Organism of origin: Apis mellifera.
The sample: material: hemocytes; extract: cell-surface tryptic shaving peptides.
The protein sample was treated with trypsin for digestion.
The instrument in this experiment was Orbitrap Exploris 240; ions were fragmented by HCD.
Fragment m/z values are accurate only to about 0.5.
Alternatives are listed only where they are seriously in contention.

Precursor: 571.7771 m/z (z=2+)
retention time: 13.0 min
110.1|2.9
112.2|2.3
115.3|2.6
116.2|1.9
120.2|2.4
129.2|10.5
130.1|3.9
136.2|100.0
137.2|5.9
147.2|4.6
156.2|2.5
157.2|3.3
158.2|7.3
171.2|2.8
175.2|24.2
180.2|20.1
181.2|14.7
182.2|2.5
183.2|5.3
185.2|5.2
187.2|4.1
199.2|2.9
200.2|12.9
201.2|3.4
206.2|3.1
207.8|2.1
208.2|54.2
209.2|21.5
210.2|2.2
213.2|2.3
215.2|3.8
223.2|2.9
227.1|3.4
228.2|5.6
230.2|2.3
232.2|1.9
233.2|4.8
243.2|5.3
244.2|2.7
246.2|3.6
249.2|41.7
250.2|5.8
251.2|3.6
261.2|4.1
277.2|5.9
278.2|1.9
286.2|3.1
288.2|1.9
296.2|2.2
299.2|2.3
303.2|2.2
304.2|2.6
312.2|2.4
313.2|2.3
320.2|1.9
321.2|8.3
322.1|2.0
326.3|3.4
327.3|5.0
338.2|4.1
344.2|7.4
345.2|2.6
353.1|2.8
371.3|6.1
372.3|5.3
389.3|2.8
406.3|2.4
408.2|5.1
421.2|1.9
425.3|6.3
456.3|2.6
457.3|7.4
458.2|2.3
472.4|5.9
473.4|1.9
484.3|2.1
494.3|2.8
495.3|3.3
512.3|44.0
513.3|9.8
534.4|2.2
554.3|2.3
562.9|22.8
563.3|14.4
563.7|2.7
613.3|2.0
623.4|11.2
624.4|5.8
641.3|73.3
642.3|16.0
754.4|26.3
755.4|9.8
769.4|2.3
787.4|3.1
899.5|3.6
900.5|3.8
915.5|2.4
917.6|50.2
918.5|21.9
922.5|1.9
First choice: QPYIESSYR (99%)
Molecular formula: C51H75N13O17 | Precursor mass error: -0.6 ppm | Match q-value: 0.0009 | Neutral mass: 1141.540 Da | Stretches of unproven order: Q1-P2
Annotation: 136.2 Y immonium | 641.3 y5 | 208.2 b2-H2O | 917.6 y7 | 512.3 y4 | 754.4 y6 | 175.2 y1 | 562.9 parent-H2O^2 | 918.5 y7 M+1 | 642.3 y5 M+1 | 623.4 y5-H2O | 755.4 y6 M+1 | 513.3 y4 M+1 | 321.2 y2-NH3 or y5^2 | 158.2 y1-NH3 | 425.3 y3 | 371.3 b3-H2O | 624.4 y5-H2O M+1 | 408.2 y3-NH3 | 338.2 y2 | 900.5 y7-NH3 | 899.5 y7-H2O | 157.2 y1-H2O | 495.3 y4-NH3 | 787.4 b7-H2O | 494.3 y4-H2O | 389.3 b3 | 484.3 b4-H2O | 320.2 y2-H2O